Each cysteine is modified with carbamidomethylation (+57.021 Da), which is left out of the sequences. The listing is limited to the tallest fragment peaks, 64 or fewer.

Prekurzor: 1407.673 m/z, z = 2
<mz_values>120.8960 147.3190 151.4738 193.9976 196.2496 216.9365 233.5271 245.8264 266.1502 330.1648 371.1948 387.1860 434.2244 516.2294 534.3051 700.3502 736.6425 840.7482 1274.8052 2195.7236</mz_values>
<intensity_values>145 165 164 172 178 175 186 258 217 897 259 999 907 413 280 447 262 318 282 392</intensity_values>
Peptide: [Acetyl]-STVGELACSYAVM[Oxidation]ILEDEGIAITADK
How sure: about even
Not ruled out: -
Matched peaks:
330.1648  b3
371.1948  int(GELA)
387.1860  b4
434.2244  y4
516.2294  b5
700.3502  b7

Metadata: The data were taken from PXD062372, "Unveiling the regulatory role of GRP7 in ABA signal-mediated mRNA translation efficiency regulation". Material from Arabidopsis thaliana was analysed. The study examines how abscisic acid signalling regulates mRNA translation efficiency in Arabidopsis through the RNA-binding proteins GRP7 and GRP8. In this proteomics part, FLAG-tagged ribosomal protein eL18 was immunoprecipitated from transgenic seedlings to identify ribosome-associated proteins, with wild-type Col-0 seedlings as the negative control. The digest was prepared with trypsin. Ion dissociation was performed by HCD.